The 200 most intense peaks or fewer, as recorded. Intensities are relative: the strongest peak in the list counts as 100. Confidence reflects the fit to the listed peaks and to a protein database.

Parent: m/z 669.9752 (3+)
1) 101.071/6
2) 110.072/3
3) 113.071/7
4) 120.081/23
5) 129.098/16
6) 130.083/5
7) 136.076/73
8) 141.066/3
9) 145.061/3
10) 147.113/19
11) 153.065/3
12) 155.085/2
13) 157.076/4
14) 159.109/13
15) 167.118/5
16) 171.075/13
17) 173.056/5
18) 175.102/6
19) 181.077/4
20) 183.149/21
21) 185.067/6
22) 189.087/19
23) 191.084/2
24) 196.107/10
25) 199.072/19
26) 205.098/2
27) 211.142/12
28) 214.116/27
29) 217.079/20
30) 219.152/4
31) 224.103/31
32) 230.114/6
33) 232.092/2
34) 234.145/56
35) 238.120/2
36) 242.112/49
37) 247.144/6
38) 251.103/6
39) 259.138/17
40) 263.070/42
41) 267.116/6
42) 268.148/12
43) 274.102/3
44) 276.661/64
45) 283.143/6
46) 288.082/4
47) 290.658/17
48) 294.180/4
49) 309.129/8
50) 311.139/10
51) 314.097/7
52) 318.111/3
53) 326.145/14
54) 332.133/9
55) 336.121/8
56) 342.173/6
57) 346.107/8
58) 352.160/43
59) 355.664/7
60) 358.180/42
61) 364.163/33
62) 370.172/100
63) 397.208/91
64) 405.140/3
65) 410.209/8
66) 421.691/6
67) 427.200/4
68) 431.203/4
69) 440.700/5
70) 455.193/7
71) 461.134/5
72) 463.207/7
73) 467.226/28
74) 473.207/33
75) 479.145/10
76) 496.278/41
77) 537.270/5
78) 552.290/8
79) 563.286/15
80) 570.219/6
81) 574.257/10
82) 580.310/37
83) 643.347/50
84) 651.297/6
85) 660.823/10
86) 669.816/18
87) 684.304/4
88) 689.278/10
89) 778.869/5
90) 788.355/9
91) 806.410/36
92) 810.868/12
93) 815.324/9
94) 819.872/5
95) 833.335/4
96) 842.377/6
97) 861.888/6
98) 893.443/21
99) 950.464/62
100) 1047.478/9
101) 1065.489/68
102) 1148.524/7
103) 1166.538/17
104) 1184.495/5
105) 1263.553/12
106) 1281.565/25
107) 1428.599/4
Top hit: (+26)-NTQPIM(ox)DTDGSYFVYSK
Posterior probability: 85%
Other candidates: none of these, 15%
Mass error: +5.3 ppm | Bond coverage: 16 of 16 | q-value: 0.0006
Identified fragments:
- imm(Q), 101.071
- a1+, 113.071
- imm(F), 120.081
- imm(Y), 136.076
- b1+, 141.066
- internal-GS, 145.061
- y1+, 147.113
- internal-DG, 173.056
- a2+, 214.116
- b2-H2O+, 224.103
- internal-TQ, 230.114
- y2+, 234.145
- b2+, 242.112
- internal-FV, 247.144
- internal-SY, 251.103
- internal-M(ox)D, 263.070
- internal-TDG, 274.102
- internal-YF-CO, 283.143
- internal-YF, 311.139
- b3-H2O+, 352.160
- internal-PIM(ox), 358.180
- b3+, 370.172
- y3+, 397.208
- internal-YFV, 410.209
- internal-GSYF, 455.193
- b4+, 467.226
- internal-PIM(ox)D, 473.207
- internal-M(ox)DTD, 479.145
- y4+, 496.278
- b5-NH3+, 563.286
- internal-PIM(ox)DT, 574.257
- b5+, 580.310
- y5+, 643.347
- internal-PIM(ox)DTD, 689.278
- y6+, 806.410
- y14-H2O++, 810.868
- y14++, 819.872
- b7+, 842.377
- y7+, 893.443
- y8+, 950.464
- y9-H2O+, 1047.478
- y9+, 1065.489
- y10-H2O+, 1148.524
- y10+, 1166.538
- b11-H2O+, 1184.495
- y11-H2O+, 1263.553
- y11+, 1281.565
- y12+, 1428.599

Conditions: The proteins had been digested by trypsin. MS/MS acquired on LTQ Orbitrap Elite.